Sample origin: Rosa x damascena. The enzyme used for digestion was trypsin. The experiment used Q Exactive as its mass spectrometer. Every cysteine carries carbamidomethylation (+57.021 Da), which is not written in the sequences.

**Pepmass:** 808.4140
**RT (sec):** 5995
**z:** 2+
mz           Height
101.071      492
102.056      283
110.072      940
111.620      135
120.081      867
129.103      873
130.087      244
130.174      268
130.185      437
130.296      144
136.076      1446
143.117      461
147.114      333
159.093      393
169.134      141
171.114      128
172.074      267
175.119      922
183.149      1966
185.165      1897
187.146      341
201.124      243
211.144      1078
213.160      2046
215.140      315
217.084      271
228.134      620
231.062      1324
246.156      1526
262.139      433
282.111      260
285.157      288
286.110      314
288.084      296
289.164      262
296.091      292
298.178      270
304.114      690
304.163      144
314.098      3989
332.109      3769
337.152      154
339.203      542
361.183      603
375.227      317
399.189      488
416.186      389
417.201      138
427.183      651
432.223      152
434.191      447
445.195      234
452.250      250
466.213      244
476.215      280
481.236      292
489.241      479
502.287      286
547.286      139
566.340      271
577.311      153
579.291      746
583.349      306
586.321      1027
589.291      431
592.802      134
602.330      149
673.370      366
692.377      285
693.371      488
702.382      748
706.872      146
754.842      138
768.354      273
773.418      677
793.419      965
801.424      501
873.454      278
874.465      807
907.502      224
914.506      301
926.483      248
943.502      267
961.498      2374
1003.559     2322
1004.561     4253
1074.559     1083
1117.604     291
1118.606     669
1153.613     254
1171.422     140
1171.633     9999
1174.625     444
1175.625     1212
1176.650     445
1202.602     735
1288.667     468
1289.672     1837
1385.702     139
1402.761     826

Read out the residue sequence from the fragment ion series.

In neutral form, the 2+ precursor at m/z 808.4140 has a mass of 1614.813 Da.

The y ions, taken from the C-terminus, build up from water plus a proton (19.018):
y1 175.119: +156.101 = R
y2 246.156: +71.037 = A
y3 361.183: +115.027 = D
y4 476.215: +115.032 = D
y5 589.291: +113.076 = L/I
y6 702.382: +113.091 = L/I
y7 773.418: +71.036 = A
y8 874.465: +101.047 = T
y9 961.498: +87.033 = S
y11 1171.633: +210.135 = a gap that could be L/I + P
Intact peptide (MH+) less the final y ion: 444.19 = a gap of unknown composition

For the b series, read from the N-terminus and start from a proton (1.007):
b2 231.062: +230.055 = perhaps D + D
b3 332.109: +101.047 = T
b4 445.195: +113.086 = L/I

Putting the steps together: (230.055 Da)TL(210.135 Da)STALLDDAR. This is not a full sequence. Any L could be I.

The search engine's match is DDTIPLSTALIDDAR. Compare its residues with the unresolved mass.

DD accounts for the 230.055 gap (calc. 230.054).
PL accounts for the 210.135 gap (calc. 210.137).
Peptide mass: 1614.810 Da (calculated).

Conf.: secure
Labelled peaks: y1 at 175.119; int IP-CO at 183.149; int TI-CO at 187.146; int LS at 201.124; int IP at 211.144; int TI at 215.140; int DT at 217.084; b2 at 231.062; y2 at 246.156; int PLS at 298.178; a3 at 304.114; b3-H2O at 314.098; b3 at 332.109; y3 at 361.183; a4 at 417.201; b4-H2O at 427.183; b4 at 445.195; y4 at 476.215; y11-H2O 2+ at 577.311; int PLSTAL at 583.349; y11 2+ at 586.321; y5 at 589.291; y6 at 702.382; y7 at 773.418; y8 at 874.465; y9 at 961.498; y11-H2O at 1153.613; y11 at 1171.633
Further peaks fit a co-eluting peptide: LVINGNPITIFQER, charge 2, m/z 807.46; its peaks: b2 at 213.160; y2 at 304.163; y3 at 432.223; y4 at 579.291; y5 at 692.377; y6 at 793.419; y8 at 1003.559; y9 at 1117.604; y10 at 1174.625; y11 at 1288.667